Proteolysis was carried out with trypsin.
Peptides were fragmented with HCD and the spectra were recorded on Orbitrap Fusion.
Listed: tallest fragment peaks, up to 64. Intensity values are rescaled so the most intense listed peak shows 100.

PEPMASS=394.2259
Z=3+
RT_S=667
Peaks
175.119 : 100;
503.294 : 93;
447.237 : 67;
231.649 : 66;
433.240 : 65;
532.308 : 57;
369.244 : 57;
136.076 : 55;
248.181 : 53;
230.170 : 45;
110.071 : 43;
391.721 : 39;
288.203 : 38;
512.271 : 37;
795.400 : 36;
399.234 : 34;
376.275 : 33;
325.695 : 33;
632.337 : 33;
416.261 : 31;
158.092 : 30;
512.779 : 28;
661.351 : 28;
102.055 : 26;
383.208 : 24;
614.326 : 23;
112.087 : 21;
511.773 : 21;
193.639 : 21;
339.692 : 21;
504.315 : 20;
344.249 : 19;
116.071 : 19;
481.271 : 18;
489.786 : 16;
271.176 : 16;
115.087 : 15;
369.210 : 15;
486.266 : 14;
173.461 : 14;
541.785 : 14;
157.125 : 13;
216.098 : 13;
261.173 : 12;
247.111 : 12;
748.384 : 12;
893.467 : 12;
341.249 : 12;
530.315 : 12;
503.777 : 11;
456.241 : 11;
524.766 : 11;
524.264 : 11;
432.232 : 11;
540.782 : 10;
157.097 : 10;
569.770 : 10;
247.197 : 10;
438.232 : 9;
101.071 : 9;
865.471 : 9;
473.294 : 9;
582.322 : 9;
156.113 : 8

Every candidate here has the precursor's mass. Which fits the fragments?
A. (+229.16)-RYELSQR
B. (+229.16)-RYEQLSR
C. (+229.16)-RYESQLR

(C)
The counts of b and y ions that match are 7 for A, 7 for B and 12 for C.

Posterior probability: 0.99
Fragment assignments: immonium Q (101.071); immonium E (102.055); immonium R-NH3 (112.087); immonium Y (136.076); y1-NH3 (158.092); y1 (175.119); b1^2 (193.639); internal SQ (216.098); cleaved tag (230.170); y2-NH3 (271.176); y2 (288.203); b3^2 (339.692); b4^2 (383.208); y3-NH3 (399.234); y3 (416.261); b5-H2O^2 (438.232); b5^2 (447.237); y4-NH3 (486.266); y4 (503.294); b6^2 (503.777); b2-NH3 (532.308); y5-H2O (614.326); y5 (632.337); b3-NH3 (661.351); b4-NH3 (748.384); y6 (795.400); a5 (865.471); b5 (893.467)